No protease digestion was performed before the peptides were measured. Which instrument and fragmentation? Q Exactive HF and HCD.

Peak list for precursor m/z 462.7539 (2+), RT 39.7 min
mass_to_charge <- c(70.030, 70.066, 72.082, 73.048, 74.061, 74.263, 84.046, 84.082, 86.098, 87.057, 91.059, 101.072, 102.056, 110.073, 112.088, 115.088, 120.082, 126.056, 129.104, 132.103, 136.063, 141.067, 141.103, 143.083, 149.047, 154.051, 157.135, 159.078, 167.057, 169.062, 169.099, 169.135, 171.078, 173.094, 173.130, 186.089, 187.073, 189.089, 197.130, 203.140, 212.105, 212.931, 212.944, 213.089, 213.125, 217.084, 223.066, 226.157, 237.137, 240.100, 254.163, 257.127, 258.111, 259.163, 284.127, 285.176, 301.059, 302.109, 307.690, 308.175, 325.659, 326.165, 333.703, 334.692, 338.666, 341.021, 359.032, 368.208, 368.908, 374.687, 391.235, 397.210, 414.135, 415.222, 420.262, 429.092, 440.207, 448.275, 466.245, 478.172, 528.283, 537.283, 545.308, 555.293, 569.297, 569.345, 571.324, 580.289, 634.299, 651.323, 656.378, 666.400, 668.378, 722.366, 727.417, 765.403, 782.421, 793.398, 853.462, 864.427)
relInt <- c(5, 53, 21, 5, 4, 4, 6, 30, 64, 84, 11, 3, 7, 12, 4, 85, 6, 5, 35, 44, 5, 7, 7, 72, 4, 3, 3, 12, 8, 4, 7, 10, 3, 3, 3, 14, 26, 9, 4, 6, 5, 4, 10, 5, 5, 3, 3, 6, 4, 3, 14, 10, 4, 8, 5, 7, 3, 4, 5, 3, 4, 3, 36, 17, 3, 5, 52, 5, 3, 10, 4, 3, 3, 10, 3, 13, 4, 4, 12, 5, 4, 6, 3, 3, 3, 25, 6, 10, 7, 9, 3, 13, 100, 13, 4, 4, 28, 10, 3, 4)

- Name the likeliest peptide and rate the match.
  AANPRPDAL
How sure: 99%

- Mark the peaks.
  immonium P (70.066); immonium L/I (86.098); immonium N (87.057); immonium R-NH3 (112.088); a2 (115.088); y1 (132.103); b2 (143.083); internal DA-CO (159.078); internal AN (186.089); internal DA (187.073); y2 (203.140); internal NP (212.105); internal PD (213.089); b3-NH3 (240.100); internal PR (254.163); b3 (257.127); internal PDA (284.127); y6++ (334.692); internal NPR (368.208); y4-H2O (397.210); y4 (415.222); internal PRPD (466.245); internal PRPDA (537.283); y5 (571.324); y6 (668.378); b7 (722.366); y7-NH3 (765.403); y7 (782.421); b8 (793.398); y8 (853.462)

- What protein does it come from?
  Insulin gene enhancer protein ISL-1 (ISL1, P61371), residues 201 to 209; the same sequence is also encoded elsewhere (other genes: 1).

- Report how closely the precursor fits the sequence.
  Computed m/z 462.7485, giving +11.6 ppm error.

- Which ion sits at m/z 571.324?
  The peak at m/z 571.324 is y5: the last 5 residues (RPDAL), charge 1+.